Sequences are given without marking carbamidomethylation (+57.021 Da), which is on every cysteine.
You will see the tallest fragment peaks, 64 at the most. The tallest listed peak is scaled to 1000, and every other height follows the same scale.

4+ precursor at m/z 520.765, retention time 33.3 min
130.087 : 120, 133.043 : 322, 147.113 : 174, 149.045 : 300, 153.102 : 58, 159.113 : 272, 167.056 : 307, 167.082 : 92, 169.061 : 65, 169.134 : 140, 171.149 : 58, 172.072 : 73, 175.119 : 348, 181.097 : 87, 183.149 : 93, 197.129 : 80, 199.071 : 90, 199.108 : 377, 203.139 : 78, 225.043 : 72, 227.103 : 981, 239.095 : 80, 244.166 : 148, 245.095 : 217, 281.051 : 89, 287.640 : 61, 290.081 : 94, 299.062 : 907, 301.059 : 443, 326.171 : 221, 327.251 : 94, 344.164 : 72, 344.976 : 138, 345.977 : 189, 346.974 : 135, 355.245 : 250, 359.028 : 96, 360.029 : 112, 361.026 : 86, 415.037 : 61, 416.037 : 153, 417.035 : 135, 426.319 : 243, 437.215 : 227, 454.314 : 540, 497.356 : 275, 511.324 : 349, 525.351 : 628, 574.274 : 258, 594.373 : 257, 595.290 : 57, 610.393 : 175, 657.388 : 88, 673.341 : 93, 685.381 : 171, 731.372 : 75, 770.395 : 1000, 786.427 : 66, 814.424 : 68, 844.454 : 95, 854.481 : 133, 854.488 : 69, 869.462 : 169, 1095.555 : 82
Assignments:
m/z 175.119: y1
m/z 437.215: y3
m/z 574.274: y4
m/z 287.640: y4^2
m/z 673.341: y5
m/z 770.395: y6
m/z 869.462: y7
m/z 1095.555: y9
m/z 355.245: b3
m/z 454.314: b4
m/z 525.351: b5
m/z 685.381: b6
m/z 814.424: b7
m/z 327.251: a3
m/z 426.319: a4
m/z 497.356: a5
m/z 657.388: a6
m/z 786.427: a7
m/z 326.171: int PEV
m/z 133.043: immonium C(cam)
Possible peptides:
  RVVVACEGNPEVPVHFDR (prob. 99%)
Modifications: only the fixed ones
Backbone bonds with an ion: 12 of 17
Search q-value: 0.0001
Source protein: Ribonuclease 4 (RNASE4, W0UVF5)
Protein's organism: Equus caballus
Neutral mass: 2079.031 Da
Stretches of unproven order: R1-V3, G8-N9, P10-E11, F16-D17

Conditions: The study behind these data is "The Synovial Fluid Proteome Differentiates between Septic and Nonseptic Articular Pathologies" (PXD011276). Taxon: Equus caballus. The sample: material: synovial fluid; health: healthy; collection: post mortem, abattoir; extract: ProteoMiner low-abundance protein enrichment, on-bead tryptic digest. Digestion enzyme: trypsin. Instrument used: Q Exactive.